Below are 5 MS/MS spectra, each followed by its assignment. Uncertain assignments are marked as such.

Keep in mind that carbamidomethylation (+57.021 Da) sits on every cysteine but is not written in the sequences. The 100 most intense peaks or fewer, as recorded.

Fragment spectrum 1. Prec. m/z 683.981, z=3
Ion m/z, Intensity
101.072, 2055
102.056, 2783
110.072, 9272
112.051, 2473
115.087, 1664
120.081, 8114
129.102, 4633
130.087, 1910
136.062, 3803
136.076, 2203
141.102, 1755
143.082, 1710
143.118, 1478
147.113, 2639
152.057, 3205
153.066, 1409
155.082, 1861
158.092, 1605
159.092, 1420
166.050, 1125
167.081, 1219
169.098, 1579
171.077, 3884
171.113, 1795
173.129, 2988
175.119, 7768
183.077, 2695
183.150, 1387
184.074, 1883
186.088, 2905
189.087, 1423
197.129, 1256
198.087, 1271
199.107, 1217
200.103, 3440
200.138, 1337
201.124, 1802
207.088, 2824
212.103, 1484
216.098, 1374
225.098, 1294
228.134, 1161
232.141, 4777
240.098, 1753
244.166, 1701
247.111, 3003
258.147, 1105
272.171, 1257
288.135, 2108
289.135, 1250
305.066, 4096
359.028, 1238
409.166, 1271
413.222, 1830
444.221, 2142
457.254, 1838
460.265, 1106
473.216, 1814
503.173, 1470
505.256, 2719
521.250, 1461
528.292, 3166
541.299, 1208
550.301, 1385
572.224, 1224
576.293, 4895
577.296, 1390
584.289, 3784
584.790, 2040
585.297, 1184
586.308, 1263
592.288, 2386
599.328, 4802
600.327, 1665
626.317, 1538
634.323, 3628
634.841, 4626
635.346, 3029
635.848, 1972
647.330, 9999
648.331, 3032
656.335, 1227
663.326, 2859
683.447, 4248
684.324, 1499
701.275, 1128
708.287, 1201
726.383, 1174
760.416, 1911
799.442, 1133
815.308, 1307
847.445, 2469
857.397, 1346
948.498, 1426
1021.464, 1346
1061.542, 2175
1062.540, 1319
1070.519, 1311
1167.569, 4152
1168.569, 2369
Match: AQT[Phospho]GFANIPGTGEHELAEK (90%)
Explained peaks: Imm-Q = 101.072, Imm-E = 102.056, Imm-H = 110.072, Imm-F = 120.081, y1-H2O = 129.102, y1-NH3 = 130.087, y1 = 147.113, b2-NH3 = 183.077, b2 = 200.103, y2-H2O = 258.147, y11²⁺ = 584.289, y11²⁺ M+1 = 584.790, y11²⁺ M+2 = 585.297, y6 = 726.383, y10 = 1070.519, y11 = 1167.569, y11 M+1 = 1168.569

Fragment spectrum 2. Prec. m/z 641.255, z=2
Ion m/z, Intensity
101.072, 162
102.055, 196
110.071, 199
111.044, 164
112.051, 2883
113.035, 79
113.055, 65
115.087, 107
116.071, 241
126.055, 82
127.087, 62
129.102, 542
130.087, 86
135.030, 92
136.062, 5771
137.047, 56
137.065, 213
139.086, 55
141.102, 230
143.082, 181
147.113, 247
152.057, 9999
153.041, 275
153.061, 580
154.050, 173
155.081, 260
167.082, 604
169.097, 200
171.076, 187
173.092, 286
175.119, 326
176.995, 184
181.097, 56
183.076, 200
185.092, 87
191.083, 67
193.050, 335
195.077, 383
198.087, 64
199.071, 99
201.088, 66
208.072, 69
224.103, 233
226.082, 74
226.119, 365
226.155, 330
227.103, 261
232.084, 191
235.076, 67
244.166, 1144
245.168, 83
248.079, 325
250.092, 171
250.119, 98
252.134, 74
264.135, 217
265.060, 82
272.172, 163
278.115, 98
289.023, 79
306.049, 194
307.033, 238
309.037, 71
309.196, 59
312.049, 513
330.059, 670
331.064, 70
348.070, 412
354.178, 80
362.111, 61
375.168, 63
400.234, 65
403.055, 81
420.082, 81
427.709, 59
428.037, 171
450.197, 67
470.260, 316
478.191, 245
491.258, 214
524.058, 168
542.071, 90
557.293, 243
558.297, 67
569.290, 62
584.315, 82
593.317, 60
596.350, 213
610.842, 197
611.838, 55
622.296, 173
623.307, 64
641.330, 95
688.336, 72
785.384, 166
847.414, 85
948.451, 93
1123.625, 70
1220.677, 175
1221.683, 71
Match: EAES[Phospho]PMSPEPK (90%)
Explained peaks: a1 = 102.055, y1-H2O = 129.102, y1-NH3 = 130.087, y1 = 147.113, a2 = 173.092, b2-H2O = 183.076, b2 = 201.088, y2-H2O = 226.155, y2 = 244.166, y2 M+1 = 245.168, y8-H3PO4²⁺ = 427.709, y4 = 470.260, y5 = 557.293, y5 M+1 = 558.297, y6 = 688.336, y7 = 785.384

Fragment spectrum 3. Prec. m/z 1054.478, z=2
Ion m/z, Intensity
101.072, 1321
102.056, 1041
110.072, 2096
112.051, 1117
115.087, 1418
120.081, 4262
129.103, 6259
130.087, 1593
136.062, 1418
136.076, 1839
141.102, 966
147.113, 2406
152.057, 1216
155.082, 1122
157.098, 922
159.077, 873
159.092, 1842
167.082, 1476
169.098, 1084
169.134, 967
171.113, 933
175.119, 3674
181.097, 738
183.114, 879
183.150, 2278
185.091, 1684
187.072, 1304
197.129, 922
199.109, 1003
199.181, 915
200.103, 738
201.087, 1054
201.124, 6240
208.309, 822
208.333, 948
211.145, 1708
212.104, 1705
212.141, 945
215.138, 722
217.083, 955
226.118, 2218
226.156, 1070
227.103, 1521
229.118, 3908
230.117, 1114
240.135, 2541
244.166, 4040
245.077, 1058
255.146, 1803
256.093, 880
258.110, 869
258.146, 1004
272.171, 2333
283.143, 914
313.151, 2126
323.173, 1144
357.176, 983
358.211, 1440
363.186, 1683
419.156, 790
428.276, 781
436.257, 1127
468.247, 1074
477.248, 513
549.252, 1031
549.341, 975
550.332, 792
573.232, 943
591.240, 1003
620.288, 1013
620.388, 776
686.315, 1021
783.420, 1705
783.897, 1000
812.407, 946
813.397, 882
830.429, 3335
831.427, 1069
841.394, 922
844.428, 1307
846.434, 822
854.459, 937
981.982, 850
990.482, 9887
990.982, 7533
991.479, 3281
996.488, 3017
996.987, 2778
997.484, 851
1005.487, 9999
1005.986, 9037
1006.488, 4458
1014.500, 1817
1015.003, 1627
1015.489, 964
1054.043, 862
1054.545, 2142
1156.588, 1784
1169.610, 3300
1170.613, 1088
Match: DASYAT[Phospho]IHPEIPLAADSEK (60%) or DAS[Phospho]YATIHPEIPLAADSEK (25%)
Too few site-determining ions to place the modification firmly.
Explained peaks under the best match: Imm-E = 102.056, Imm-H = 110.072, y1-H2O = 129.103, y1-NH3 = 130.087, Imm-Y = 136.076, y1 = 147.113, a2 = 159.077, b2 = 187.072, b3-H2O = 256.093, AAD internal = 258.110, y2-H2O = 258.146, y3 = 363.186, b4-H2O = 419.156, PLAAD internal = 468.247, IHPE internal = 477.248, y5 = 549.252, b6-H3PO4 = 591.240, y6 = 620.288, y8-H2O = 812.407, y8-NH3 = 813.397, y8 = 830.429, y8 M+1 = 831.427, b8-H3PO4 = 841.394, parent-H3PO4²⁺ = 1005.487, parent-H3PO4²⁺ M+1 = 1005.986, parent-H3PO4²⁺ M+2 = 1006.488, y11 = 1169.610, y11 M+1 = 1170.613

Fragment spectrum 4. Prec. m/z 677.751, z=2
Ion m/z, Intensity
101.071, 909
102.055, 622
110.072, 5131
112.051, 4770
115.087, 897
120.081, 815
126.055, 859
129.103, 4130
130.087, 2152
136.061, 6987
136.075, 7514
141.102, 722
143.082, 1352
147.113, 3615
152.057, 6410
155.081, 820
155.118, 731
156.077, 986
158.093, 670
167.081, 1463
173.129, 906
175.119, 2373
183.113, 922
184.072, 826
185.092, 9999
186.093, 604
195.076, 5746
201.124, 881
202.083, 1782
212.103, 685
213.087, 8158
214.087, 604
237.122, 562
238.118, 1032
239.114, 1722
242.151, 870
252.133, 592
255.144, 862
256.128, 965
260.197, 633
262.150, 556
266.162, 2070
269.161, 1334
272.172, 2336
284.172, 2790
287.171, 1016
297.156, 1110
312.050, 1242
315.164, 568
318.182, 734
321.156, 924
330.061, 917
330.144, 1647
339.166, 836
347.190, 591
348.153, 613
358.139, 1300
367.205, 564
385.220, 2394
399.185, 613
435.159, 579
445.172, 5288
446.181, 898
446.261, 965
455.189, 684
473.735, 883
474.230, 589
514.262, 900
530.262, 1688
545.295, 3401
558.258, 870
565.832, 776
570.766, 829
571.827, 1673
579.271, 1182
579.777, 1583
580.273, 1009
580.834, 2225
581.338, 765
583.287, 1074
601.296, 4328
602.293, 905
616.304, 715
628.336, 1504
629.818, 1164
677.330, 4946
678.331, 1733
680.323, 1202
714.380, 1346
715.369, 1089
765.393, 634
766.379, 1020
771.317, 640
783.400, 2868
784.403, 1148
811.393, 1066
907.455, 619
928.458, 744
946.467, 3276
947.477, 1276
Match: [Acetyl]-ST[Phospho]YS[Phospho]LSETHK (55%) or [Acetyl]-S[Phospho]TYS[Phospho]LSETHK (45%)
Too few site-determining ions to place the modification firmly.
Explained peaks under the best match: a1 = 102.055, Imm-H = 110.072, y1-H2O = 129.103, y1-NH3 = 130.087, Imm-Y = 136.075, y1 = 147.113, b2-H3PO4 = 213.087, y2-H2O = 266.162, y2 = 284.172, y3-H2O = 367.205, y3 = 385.220, SETH internal = 455.189, y8-H3PO4²⁺ = 473.735, y4 = 514.262, y5-H2O = 583.287, y5 = 601.296, y6 = 714.380, y7-H3PO4 = 783.400, y7-H3PO4 M+1 = 784.403, y8-H3PO4 = 946.467, y8-H3PO4 M+1 = 947.477

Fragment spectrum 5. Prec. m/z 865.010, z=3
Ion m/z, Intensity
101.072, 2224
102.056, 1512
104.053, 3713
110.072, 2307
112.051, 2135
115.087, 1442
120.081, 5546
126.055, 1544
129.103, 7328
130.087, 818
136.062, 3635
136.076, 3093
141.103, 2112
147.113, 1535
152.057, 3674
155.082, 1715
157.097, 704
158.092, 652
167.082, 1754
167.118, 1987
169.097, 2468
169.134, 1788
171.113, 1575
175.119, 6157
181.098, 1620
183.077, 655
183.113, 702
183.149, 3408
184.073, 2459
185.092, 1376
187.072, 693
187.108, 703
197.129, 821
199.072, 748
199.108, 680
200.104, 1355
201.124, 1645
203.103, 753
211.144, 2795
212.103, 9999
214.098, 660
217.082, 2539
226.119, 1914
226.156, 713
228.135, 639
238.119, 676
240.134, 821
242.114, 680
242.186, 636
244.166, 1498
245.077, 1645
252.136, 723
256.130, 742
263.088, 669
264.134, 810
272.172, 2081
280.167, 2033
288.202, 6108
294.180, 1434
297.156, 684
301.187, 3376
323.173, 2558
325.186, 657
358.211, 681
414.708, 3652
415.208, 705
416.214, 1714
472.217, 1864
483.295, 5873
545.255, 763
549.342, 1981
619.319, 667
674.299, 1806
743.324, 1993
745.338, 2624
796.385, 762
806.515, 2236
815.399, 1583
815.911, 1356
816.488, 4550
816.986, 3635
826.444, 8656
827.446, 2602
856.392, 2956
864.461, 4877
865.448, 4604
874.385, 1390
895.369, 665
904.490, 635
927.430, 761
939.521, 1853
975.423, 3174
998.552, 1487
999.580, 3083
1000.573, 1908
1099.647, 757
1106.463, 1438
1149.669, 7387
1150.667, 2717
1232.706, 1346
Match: READAMS[Phospho]IADTDMMTEAEEDGPK (99%)
Explained peaks: Imm-E = 102.056, Imm-M = 104.053, y1-H2O = 129.103, y1-NH3 = 130.087, y1 = 147.113, y2-H2O = 226.156, y2 = 244.166, y3 = 301.187, y4 = 416.214, b4 = 472.217, y5 = 545.255, b6 = 674.299, b7-H3PO4 = 743.324, y7 = 745.338, b8-H3PO4 = 856.392, y8 = 874.385, b9-H3PO4 = 927.430, y9 = 975.423, y10 = 1106.463

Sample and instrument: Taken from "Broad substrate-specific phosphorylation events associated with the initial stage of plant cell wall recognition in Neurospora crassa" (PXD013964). Sampled organism(s): Neurospora crassa. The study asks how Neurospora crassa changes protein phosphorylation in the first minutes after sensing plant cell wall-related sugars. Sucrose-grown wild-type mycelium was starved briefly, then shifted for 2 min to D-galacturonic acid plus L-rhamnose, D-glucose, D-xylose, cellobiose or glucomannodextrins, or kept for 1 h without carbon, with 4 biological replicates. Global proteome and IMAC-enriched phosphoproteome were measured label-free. Digestion protease: trypsin. MS used: Q Exactive.